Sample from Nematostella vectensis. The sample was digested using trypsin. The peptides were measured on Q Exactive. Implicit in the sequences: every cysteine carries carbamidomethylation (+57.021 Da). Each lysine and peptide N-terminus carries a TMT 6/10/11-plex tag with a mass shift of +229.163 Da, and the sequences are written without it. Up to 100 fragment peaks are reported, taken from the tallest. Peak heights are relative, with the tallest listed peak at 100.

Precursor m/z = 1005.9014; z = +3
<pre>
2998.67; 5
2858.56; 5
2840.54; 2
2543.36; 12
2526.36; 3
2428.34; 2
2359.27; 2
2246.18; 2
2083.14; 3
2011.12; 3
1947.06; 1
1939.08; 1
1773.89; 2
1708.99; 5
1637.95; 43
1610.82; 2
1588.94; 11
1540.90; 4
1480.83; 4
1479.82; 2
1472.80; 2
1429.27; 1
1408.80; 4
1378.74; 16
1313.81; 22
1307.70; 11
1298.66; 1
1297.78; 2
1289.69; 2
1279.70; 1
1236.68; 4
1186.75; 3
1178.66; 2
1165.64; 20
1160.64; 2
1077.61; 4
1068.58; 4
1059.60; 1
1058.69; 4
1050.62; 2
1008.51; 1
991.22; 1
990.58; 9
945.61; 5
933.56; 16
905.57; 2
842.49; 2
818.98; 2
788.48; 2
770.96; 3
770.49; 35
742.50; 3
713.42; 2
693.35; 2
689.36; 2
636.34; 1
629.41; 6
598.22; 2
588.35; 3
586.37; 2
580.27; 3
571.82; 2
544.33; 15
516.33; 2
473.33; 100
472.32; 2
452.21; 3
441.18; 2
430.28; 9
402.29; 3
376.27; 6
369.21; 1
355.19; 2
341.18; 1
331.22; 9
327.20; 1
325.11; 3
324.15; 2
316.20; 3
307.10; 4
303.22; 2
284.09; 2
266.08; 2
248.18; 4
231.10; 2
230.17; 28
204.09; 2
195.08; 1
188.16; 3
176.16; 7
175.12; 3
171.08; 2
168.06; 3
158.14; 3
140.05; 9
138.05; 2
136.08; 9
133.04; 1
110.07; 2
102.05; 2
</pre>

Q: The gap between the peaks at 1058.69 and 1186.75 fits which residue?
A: gap=128.06; residue=glutamine (Q); residue mass=128.06

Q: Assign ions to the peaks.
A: [(102.05, "Imm-E"), (136.08, "Imm-Y"), (230.17, "cleaved tag"), (231.10, "internal TE"), (303.22, "a1"), (324.15, "internal PPE"), (327.20, "internal VNL"), (331.22, "b1"), (376.27, "y1"), (402.29, "a2"), (430.28, "b2"), (452.21, "internal PPEQ"), (473.33, "y2"), (516.33, "a3"), (544.33, "b3"), (580.27, "internal PPEQQ"), (586.37, "internal IKD"), (588.35, "y3"), (693.35, "internal PPEQQI"), (713.42, "y8-H2O^2"), (742.50, "a5"), (770.49, "b5"), (770.96, "y9^2"), (905.57, "a6"), (933.56, "b6"), (945.61, "y4"), (990.58, "b7"), (1058.69, "y5"), (1059.60, "b8-H2O"), (1077.61, "b8"), (1160.64, "b9-H2O"), (1178.66, "b9"), (1186.75, "y6"), (1236.68, "y18^2"), (1279.70, "a10"), (1289.69, "b10-H2O"), (1297.78, "y7-NH3"), (1307.70, "b10"), (1378.74, "b11"), (1540.90, "y9"), (1637.95, "y10"), (1708.99, "y11"), (1939.08, "y13"), (2083.14, "y15"), (2246.18, "y16"), (2359.27, "y17"), (2428.34, "b18"), (2526.36, "b19-NH3"), (2543.36, "b19")]

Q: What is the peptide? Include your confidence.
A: TVNLLYGSTEAPPEQQIKDPK (prob. 99%)

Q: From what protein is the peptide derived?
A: Cleft lip and palate associated transmembrane protein (NEMVEDRAFT_v1g171673, A7SKS8), residues 190 to 210.

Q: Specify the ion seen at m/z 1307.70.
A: Ion b10 is the peak at m/z 1307.70: the first 10 residues (TVNLLYGSTE), charge 1+.

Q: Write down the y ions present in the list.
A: y1, y2, y3, y4, y5, y6, y9, y10, y11, y13, y15, y16, y17 and y18.